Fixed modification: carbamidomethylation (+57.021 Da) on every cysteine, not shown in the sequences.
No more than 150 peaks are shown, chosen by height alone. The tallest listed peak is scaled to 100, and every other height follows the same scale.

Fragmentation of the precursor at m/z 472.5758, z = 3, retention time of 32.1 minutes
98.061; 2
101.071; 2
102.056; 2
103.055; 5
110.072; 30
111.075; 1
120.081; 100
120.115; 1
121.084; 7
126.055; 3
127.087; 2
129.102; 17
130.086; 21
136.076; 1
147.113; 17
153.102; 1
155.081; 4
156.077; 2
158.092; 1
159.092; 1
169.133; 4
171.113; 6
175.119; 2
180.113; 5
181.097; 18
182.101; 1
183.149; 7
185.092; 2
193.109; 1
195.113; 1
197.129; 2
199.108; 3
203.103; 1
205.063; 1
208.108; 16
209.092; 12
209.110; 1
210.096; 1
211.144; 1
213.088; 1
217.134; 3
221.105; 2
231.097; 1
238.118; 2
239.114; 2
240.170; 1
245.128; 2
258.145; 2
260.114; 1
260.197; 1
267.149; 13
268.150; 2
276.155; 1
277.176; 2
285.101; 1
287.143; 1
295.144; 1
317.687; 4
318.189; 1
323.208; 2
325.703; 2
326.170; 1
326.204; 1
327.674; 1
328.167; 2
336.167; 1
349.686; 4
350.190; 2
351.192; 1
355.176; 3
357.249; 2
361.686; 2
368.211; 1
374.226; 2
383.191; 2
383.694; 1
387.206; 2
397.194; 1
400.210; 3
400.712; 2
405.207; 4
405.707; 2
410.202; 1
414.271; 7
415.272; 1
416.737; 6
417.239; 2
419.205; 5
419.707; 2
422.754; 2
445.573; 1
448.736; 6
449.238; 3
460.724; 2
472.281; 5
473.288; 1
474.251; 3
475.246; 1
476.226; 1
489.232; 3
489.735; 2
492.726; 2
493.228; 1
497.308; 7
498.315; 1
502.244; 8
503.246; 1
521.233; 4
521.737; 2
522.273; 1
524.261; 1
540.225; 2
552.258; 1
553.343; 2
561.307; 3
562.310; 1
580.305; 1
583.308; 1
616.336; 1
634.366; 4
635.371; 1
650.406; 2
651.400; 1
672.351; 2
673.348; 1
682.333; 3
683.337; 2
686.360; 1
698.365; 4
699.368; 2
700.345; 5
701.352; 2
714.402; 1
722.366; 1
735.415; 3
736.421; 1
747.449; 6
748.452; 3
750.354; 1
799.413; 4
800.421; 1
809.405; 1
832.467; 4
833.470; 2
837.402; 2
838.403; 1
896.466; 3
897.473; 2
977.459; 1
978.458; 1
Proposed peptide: QPFFPTHM(ox)GPIK
Assignment confidence: 0.99
Formula: C67H98N16O16S
Mass error: -0.8 ppm
Cleavages seen: 9 of 11
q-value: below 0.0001
Order taken from the database: Q1-F3
Fragment assignments: a(1) = 101.07, Imm-H = 110.07, Imm-H iso1 = 111.08, Imm-F = 120.08, Imm-F iso1 = 121.08, internal-GP-CO = 127.09, y(1)-H2O = 129.10, y(1)-NH3 = 130.09, y(1) = 147.11, internal-GP = 155.08, internal-PT-CO = 171.11, internal-PT-H2O = 181.10, internal-PT-H2O iso1 = 182.10, internal-PI-CO = 183.15, internal-PT = 199.11, internal-M(ox)G = 205.06, b(2)-H2O = 208.11, b(2)-NH3 = 209.09, b(2)-H2O iso1 = 209.11, b(2)-NH3 iso1 = 210.10, internal-PI = 211.14, internal-PF-CO = 217.13, internal-TH-H2O = 221.11, internal-TH = 239.11, internal-PF = 245.13, y(2) = 260.20, internal-FF-CO = 267.15, internal-FF-CO iso1 = 268.15, internal-HM(ox) = 285.10, internal-FF = 295.14, y(6)-CH4SO^2 = 317.69, y(6)-CH4SO^2 iso1 = 318.19, internal-PTH = 336.17, y(6)^2 = 349.69, y(6)^2 iso1 = 350.19, b(3)-H2O = 355.18, y(3) = 357.25, y(7)-CH4SO^2 = 368.21, y(7)^2 = 400.21, y(7)^2 iso1 = 400.71, y(4) = 414.27, y(4) iso1 = 415.27, y(8)-CH4SO^2 = 416.74, y(8)-CH4SO^2 iso1 = 417.24, b(7)-H2O^2 = 419.21, b(7)-H2O^2 iso1 = 419.71, y(8)^2 = 448.74, y(8)^2 iso1 = 449.24, b(8)-H2O^2 = 492.73, b(8)-H2O^2 iso1 = 493.23, y(5)-CH4SO = 497.31, y(5)-CH4SO iso1 = 498.32, b(4)-H2O = 502.24, b(4)-H2O iso1 = 503.25, b(9)-H2O^2 = 521.23, b(9)-H2O^2 iso1 = 521.74, y(9)^2 = 522.27, internal-PTHM(ox)G = 540.23, y(5) = 561.31, y(5) iso1 = 562.31, y(6)-CH4SO = 634.37, y(6)-CH4SO iso1 = 635.37, y(6) = 698.37, y(6) iso1 = 699.37, b(6)-H2O = 700.35, b(6)-H2O iso1 = 701.35, y(7)-CH4SO = 735.42, y(7)-CH4SO iso1 = 736.42, y(7) = 799.41, y(7) iso1 = 800.42, y(8)-CH4SO = 832.47, y(8)-CH4SO iso1 = 833.47, b(7)-H2O = 837.40, b(7)-H2O iso1 = 838.40, y(8) = 896.47, y(8) iso1 = 897.47

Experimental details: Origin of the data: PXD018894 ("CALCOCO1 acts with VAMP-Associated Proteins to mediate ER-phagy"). The sample derives from Homo sapiens. Sample conditions: strain: Flp-In T-REx HEK293; material: cell lysate; genotype: stable expression of EGFP-CALCOCO1; treatment: bait: EGFP-CALCOCO1; extract: GFP immunoprecipitate. The peptides result from digestion with trypsin. How were the spectra acquired? On Q Exactive, using HCD.